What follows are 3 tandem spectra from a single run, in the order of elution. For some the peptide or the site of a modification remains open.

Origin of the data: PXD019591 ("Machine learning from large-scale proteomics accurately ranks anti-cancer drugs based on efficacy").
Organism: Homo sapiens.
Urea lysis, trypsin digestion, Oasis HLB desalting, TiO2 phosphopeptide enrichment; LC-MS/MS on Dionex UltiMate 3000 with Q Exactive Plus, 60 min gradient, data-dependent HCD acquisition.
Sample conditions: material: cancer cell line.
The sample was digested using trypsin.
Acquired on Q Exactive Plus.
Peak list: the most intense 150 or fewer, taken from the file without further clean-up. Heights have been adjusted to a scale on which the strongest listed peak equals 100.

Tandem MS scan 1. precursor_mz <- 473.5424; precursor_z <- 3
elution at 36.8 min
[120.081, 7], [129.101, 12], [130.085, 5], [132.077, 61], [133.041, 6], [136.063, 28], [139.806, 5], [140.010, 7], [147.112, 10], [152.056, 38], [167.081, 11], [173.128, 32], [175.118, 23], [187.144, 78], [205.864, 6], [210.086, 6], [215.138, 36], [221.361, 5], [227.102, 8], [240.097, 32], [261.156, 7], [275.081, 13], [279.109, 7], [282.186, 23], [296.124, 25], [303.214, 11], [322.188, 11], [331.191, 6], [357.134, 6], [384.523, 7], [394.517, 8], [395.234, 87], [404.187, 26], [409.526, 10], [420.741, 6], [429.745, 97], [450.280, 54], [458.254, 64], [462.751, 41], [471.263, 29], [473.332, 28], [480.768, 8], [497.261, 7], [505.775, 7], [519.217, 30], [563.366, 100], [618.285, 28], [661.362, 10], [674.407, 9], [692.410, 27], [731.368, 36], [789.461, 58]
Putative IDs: {"NC[Carbamidomethyl]STS[Phospho]PEIFRK": 0.95}
Calculated monoisotopic mass: 1417.6061 Da
From protein: La-related protein 6 (LARP6, Q9BRS8)
Fragment assignments:
m/z 563.366: y4
m/z 429.745: y7-H3PO4 2+
m/z 395.234: y6 2+
m/z 789.461: y6
m/z 450.280: y3
m/z 692.410: y5
m/z 282.186: y4 2+
m/z 275.081: b2
m/z 129.101: y1-H2O
m/z 303.214: y2
m/z 147.112: y1
m/z 120.081: imm(F)
m/z 130.085: y1-NH3

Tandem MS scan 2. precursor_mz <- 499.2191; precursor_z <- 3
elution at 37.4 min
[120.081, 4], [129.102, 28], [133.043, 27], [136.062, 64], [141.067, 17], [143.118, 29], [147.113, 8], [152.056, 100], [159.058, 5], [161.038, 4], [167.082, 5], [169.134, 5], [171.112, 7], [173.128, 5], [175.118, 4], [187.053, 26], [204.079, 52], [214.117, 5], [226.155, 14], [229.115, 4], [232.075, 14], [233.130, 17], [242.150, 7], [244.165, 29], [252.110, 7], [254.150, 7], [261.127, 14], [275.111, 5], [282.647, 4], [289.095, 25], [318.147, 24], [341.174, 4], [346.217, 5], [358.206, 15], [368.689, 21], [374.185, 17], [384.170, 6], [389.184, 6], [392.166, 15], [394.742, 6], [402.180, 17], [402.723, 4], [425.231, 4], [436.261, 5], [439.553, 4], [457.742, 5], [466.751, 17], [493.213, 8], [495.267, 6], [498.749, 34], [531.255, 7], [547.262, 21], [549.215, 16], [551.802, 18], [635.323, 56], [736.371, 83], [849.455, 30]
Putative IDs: {"C[Carbamidomethyl]AGIM[Oxidation]ITAS[Phospho]HNPK": 0.98}
Calculated monoisotopic mass: 1494.6360 Da
From protein: Phosphopentomutase (PGM2, Q96G03)
Fragment assignments:
m/z 736.371: y7-H3PO4
m/z 635.323: y6-H3PO4
m/z 204.079: a2
m/z 849.455: y8-H3PO4
m/z 143.118: internal GI-CO
m/z 244.165: y2
m/z 129.102: y1-H2O
m/z 133.043: a1
m/z 289.095: b3
m/z 318.147: internal GIM[Oxidation]
m/z 368.689: y7-H3PO4 2+
m/z 233.130: internal IM[Oxidation]-CO
m/z 402.180: b4
m/z 374.185: a4
m/z 549.215: b5
m/z 358.206: y3
m/z 261.127: internal IM[Oxidation]
m/z 232.075: b2
m/z 226.155: y2-H2O
m/z 493.213: prec-H2O 3+
m/z 147.113: y1
m/z 242.150: internal AGI
m/z 171.112: internal GI
m/z 252.110: internal HN
m/z 389.184: internal AGIM[Oxidation]
m/z 495.267: y4
m/z 384.170: b4-H2O
m/z 425.231: y8-H3PO4 2+
m/z 282.647: y5-H3PO4 2+

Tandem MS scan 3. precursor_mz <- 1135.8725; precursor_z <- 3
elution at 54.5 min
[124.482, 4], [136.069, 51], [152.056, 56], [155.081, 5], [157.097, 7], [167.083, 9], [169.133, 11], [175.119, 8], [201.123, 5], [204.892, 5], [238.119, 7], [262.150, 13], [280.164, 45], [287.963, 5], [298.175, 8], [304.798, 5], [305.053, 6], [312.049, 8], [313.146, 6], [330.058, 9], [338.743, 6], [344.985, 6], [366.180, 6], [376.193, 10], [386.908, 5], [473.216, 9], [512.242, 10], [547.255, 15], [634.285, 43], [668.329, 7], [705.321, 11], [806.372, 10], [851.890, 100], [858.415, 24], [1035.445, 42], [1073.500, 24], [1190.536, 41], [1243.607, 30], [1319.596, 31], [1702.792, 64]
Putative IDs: {"GIPGFGNTGNISGAPVTYPSAGAQGVNN[Deamidated]TASGNNSR": 0.50, "GIPGFGNTGNISGAPVTYPSAGAQGVN[Deamidated]NTASGNNSR": 0.35}
The peaks do not settle the modification site.
From protein: ATP-dependent RNA helicase DDX42 (DDX42, Q86XP3)
Fragment assignments (best match):
m/z 851.890: y18 2+
m/z 1702.792: y18
m/z 280.164: internal PVT-H2O
m/z 634.285: y6
m/z 1035.445: y10
m/z 1319.596: y13
m/z 1243.607: b14
m/z 1073.500: y22-NH3 2+
m/z 547.255: y5
m/z 262.150: y2
m/z 705.321: y7
m/z 806.372: y8
m/z 512.242: internal PSAGAQ
m/z 376.193: y3
m/z 473.216: y4-NH3
m/z 298.175: internal PVT
m/z 175.119: y1
m/z 157.097: internal GV
m/z 201.123: internal IS
m/z 155.081: internal PG